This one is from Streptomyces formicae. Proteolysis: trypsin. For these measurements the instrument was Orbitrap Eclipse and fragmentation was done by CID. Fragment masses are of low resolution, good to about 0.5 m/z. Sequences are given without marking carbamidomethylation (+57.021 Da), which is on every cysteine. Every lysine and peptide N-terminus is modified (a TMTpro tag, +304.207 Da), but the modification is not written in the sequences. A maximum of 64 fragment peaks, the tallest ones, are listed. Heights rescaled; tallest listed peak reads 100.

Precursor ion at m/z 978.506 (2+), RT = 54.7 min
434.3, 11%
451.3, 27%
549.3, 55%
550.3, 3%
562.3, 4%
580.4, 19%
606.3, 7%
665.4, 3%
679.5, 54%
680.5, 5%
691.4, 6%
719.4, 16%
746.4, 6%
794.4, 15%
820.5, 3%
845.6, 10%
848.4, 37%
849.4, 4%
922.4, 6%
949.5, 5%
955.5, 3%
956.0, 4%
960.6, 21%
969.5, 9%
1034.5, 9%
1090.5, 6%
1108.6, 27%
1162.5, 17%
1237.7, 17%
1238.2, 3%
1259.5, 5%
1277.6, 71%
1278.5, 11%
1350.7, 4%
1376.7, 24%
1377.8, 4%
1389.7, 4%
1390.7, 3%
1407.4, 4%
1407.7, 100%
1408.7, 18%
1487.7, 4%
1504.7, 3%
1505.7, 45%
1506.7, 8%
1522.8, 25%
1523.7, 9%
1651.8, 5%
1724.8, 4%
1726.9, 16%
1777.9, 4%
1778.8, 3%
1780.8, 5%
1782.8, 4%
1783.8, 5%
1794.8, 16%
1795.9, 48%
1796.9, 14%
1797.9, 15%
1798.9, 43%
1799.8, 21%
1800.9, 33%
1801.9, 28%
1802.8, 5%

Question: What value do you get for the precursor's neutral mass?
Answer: The expression (m/z − 1.00728) × 2 evaluates to 1954.997 Da.

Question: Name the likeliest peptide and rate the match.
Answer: EDGLEEGQDVEK 0.99

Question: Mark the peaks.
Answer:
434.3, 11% b1
451.3, 27% y1
549.3, 55% b2
550.3, 3% b2 13C
562.3, 4% y2-H2O
580.4, 19% y2
606.3, 7% b3
665.4, 3% unassigned
679.5, 54% y3
680.5, 5% y3 13C
691.4, 6% a4
719.4, 16% b4
746.4, 6% unassigned
794.4, 15% y4
820.5, 3% a5
845.6, 10% unassigned
848.4, 37% b5
849.4, 4% b5 13C
922.4, 6% y5
949.5, 5% a6
955.5, 3% unassigned
956.0, 4% unassigned
960.6, 21% unassigned
969.5, 9% parent-H2O 2+
1034.5, 9% b7
1090.5, 6% y7-H2O
1108.6, 27% y7
1162.5, 17% b8
1237.7, 17% y8
1238.2, 3% unassigned
1259.5, 5% b9-H2O
1277.6, 71% b9
1278.5, 11% b9 13C
1350.7, 4% y9
1376.7, 24% b10
1377.8, 4% b10 13C
1389.7, 4% y10-H2O
1390.7, 3% unassigned
1407.4, 4% unassigned
1407.7, 100% y10
1408.7, 18% y10 13C
1487.7, 4% b11-H2O
1504.7, 3% y11-H2O
1505.7, 45% b11
1506.7, 8% b11 13C
1522.8, 25% y11
1523.7, 9% y11 13C
1651.8, 5% unassigned
1724.8, 4% unassigned
1726.9, 16% unassigned
1777.9, 4% unassigned
1778.8, 3% unassigned
1780.8, 5% unassigned
1782.8, 4% unassigned
1783.8, 5% unassigned
1794.8, 16% unassigned
1795.9, 48% unassigned
1796.9, 14% unassigned
1797.9, 15% unassigned
1798.9, 43% unassigned
1799.8, 21% unassigned
1800.9, 33% unassigned
1801.9, 28% unassigned
1802.8, 5% unassigned

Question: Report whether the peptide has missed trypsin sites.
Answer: There are none.

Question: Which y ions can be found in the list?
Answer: y1, y2, y3, y4, y5, y7, y8, y9, y10 and y11.